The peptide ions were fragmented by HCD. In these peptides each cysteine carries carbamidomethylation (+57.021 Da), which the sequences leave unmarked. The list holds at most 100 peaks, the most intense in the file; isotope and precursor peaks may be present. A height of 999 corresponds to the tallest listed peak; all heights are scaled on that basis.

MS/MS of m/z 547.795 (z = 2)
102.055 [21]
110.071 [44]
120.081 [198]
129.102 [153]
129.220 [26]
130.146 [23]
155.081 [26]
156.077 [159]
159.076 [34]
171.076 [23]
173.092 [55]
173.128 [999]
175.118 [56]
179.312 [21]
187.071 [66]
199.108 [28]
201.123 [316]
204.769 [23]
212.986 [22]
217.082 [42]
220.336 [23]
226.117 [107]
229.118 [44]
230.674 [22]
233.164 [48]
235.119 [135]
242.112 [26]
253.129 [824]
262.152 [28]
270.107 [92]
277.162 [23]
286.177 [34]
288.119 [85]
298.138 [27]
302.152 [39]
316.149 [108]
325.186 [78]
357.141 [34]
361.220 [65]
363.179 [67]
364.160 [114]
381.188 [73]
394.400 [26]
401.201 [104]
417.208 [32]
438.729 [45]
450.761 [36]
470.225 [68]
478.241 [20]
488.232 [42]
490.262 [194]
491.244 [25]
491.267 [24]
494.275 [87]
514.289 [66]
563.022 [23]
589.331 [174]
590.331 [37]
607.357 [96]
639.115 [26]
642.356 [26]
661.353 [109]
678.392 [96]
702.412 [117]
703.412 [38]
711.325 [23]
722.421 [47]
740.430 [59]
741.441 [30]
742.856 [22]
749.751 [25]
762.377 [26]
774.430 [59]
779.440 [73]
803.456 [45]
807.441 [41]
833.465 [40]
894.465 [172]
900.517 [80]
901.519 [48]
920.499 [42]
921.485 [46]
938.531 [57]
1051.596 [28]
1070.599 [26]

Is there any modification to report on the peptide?
No modifications to list.

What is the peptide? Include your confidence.
SLDTALLQPH (confidence 99%)

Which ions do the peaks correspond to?
156.08 (y1), 253.13 (y2), 381.19 (y3), 494.28 (y4), 607.36 (y5), 678.39 (y6), 779.44 (y7), 894.47 (y8), 201.12 (b2), 316.15 (b3), 488.23 (b5), 235.12 (y2-H2O), 363.18 (y3-H2O), 364.16 (y3-NH3), 438.73 (y8-H2O++), 298.14 (b3-H2O), 470.23 (b5-H2O), 173.13 (a2), 155.08 (int. TA-H2O), 173.09 (int. TA), 217.08 (int. DT), 226.12 (int. QP), 229.12 (int. LD), 270.11 (int. DTA-H2O), 286.18 (int. TAL), 288.12 (int. DTA), 401.20 (int. LDTA), 110.07 (H immonium)

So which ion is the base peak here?
Ion a2 is the peak at m/z 173.128: the first 2 residues (SL), charge 1+, minus CO.